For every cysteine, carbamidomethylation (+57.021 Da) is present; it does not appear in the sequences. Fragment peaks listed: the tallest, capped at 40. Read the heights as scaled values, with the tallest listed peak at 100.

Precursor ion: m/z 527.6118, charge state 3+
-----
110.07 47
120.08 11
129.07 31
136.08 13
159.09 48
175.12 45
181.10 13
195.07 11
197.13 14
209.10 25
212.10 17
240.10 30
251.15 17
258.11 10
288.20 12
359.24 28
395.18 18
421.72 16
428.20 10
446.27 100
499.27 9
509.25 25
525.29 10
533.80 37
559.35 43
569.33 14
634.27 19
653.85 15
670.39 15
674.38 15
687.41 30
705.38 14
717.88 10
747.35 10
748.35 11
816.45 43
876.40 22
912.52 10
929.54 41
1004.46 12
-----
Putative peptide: EQWAHLEQLSAIR
Match confidence: 99%
Monoisotopic mass: 1579.8107 Da; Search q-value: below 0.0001; From protein: Spectrin beta chain (SPTBN1, A0A3Q1MXU7); Residues: 724-736; Organism: Bos taurus; Order taken from the database: E1-Q2
Peaks accounted for:
y1+	175.12
y2+	288.20
y3+	359.24
y4+	446.27
y5+	559.35
y6+	687.41
y7+	816.45
y8+	929.54
y9++	533.80
y10++	569.33
b2+	258.11
y6-NH3+	670.39
y8-NH3+	912.52
y9-NH3++	525.29
y11-NH3++	653.85
y12-NH3++	717.88
b2-H2O+	240.10
b5-H2O+	634.27
b6-H2O+	747.35
b6-NH3+	748.35
b7-H2O+	876.40
b8-H2O+	1004.46
int(AH)	209.10
int(HL)	251.15
int(WAH)	395.18
Imm-H	110.07
Imm-W	159.09

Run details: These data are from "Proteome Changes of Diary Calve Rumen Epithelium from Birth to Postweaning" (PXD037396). The sample originates from Bos taurus. Sample details: strain: Holstein; material: rumen epithelium. Digestion was done with trypsin. Acquisition: HCD on Q Exactive HF.